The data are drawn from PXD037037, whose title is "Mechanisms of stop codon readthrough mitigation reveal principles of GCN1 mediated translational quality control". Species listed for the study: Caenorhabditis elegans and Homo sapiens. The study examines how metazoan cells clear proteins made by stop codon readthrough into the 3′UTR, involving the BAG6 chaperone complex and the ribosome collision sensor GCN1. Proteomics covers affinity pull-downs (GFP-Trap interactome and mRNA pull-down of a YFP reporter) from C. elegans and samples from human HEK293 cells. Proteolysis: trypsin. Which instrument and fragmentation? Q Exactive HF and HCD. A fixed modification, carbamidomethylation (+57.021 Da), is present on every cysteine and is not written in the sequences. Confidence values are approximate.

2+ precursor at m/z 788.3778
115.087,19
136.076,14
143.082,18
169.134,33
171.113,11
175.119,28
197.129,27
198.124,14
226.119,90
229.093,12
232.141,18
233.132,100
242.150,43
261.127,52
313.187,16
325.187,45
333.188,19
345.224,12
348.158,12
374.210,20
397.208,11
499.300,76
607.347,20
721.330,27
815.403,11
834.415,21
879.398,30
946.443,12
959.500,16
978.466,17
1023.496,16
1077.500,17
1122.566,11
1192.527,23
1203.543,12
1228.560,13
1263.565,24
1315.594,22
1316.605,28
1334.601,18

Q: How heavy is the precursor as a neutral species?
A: Evaluating 2 × (m/z − 1.00728) gives 1574.741 Da.

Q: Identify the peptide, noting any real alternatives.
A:
1) AAVAADNEICSEIGR 99%

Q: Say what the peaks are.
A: 175.119 (y1 +R), 232.141 (y2 +G), 345.224 (y3 +I), 721.330 (y6 +CSE), 834.415 (y7 +I), 1077.500 (y9 +NE), 1192.527 (y10 +D), 1263.565 (y11 +A), 1334.601 (y12 +A), 143.082 (b2 +AA), 242.150 (b3 +V), 313.187 (b4 +A), 115.087 (a2)
Probably mixed in: M[Oxidation]ILEQMSNDPGAVR (2+), giving 261.127 (b2), 374.210 (b3), 499.300 (y5), 815.403 (y8), 946.443 (y9), 1203.543 (y11)